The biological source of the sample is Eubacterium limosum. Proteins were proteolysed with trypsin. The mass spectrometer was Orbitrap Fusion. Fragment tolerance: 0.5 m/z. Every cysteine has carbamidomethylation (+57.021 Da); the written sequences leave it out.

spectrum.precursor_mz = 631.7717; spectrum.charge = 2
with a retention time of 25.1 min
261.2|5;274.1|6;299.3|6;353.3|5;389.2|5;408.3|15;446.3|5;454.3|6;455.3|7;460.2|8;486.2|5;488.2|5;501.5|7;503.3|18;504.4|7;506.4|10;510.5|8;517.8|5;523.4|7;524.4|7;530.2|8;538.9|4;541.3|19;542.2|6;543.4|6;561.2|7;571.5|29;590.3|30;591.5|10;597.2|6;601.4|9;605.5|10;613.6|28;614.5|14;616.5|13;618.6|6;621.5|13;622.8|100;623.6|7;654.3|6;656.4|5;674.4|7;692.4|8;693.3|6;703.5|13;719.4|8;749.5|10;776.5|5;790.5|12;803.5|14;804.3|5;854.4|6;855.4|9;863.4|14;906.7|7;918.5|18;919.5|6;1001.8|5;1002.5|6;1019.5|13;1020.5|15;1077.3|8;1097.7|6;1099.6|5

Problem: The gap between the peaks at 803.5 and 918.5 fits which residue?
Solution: The peaks are 115.0 apart, matching aspartate (D) with residue mass 115.0.

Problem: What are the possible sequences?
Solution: ADSADTMYFNK
Match probability: 99%

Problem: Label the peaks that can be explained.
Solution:
622.8,p-H2O++
571.5,y4
918.5,y7
408.3,y3
803.5,y6
855.4,b8
692.4,b7
460.2,b5
674.4,b7-H2O
561.2,b6
543.4,b6-H2O
274.1,b3
919.5,y7 isotope
1002.5,b9
261.2,y2
1099.6,b10-NH3
538.9,y9++